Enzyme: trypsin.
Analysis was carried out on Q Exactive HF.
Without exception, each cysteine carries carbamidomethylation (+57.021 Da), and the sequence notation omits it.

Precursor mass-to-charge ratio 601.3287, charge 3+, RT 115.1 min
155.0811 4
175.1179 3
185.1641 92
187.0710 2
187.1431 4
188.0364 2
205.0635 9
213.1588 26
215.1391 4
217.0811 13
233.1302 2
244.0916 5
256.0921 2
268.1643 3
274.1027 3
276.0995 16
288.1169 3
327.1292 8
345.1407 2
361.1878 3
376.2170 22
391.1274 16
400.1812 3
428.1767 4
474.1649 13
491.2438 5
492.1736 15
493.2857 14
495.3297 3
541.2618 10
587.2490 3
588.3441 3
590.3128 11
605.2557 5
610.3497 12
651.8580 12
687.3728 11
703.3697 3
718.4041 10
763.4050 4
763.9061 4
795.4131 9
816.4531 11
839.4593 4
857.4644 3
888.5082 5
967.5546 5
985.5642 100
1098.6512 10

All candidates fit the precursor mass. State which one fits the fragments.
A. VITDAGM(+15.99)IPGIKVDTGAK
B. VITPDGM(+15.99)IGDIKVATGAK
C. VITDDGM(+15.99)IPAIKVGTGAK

Pick A, VITDAGM(+15.99)IPGIKVDTGAK. Counting the matched b and y ions gives 12 for A, 4 for B and 4 for C.

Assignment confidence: 99%
Ion assignments: 155.0811 = internal-PG | 185.1641 = a2 | 187.0710 = internal-DA | 187.1431 = internal-IT-28 | 205.0635 = internal-GM(+15.99) | 213.1588 = b2 | 215.1391 = internal-IT | 217.0811 = internal-TD | 244.0916 = internal-DAG | 256.0921 = internal-DTG-18 | 268.1643 = internal-IPG | 274.1027 = internal-DTG | 276.0995 = internal-AGM(+15.99) | 288.1169 = internal-TDA | 345.1407 = internal-TDAG | 376.2170 = y4 | 391.1274 = internal-DAGM(+15.99) | 491.2438 = y5 | 493.2857 = y10(2+) | 495.3297 = internal-PGIKV | 590.3128 = y6 | 610.3497 = internal-PGIKVD | 651.8580 = y13(2+) | 687.3728 = y14(2+) | 718.4041 = y7 | 795.4131 = y16(2+) | 888.5082 = y9 | 967.5546 = y10-18 | 985.5642 = y10 | 1098.6512 = y11